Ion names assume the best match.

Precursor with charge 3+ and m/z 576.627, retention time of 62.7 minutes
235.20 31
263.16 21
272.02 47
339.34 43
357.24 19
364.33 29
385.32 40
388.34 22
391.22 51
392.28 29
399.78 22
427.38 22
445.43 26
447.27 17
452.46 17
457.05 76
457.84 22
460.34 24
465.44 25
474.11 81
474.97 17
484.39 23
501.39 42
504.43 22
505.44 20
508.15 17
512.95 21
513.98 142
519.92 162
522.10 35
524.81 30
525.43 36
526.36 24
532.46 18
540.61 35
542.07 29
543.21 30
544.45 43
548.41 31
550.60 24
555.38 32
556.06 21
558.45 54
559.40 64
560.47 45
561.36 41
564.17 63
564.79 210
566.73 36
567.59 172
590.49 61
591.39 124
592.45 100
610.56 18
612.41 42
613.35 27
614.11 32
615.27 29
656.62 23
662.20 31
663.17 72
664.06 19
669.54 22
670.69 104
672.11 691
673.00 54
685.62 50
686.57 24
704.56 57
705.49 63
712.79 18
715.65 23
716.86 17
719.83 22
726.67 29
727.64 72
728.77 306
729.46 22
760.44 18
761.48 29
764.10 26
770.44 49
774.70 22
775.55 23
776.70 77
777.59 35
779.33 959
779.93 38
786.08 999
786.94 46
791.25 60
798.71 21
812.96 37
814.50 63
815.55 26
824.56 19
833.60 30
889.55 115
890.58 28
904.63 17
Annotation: 564.79 y9++ | 672.11 y11++ +NT | 728.77 y12++ +I | 779.33 y13++ +T | 519.92 y13+++ | 385.32 b4 | 513.98 y13-H2O+++ | 670.69 b12-H2O++ or b12-NH3++
Top candidate: GITINTSHIEYQTDK(+8.01), 99%
Molecular formula: C68[13C]6H118N18[15N]2O27
Intensity explained: 37%
Bonds covered: 4 of 14
Protein match: Elongation factor Tu (tuf, A6QEK0)
Position in protein: 60-74
Species: Staphylococcus aureus
Observed mass: 1726.859 Da
Residues the ladder does not order: G1-I2, N5-T6, S7-K15

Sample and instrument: This sample is of Staphylococcus aureus subsp. aureus str. Newman origin. Digest: trypsin. Fragmented by CID. The fragment scans are low resolution (about ±0.5 m/z).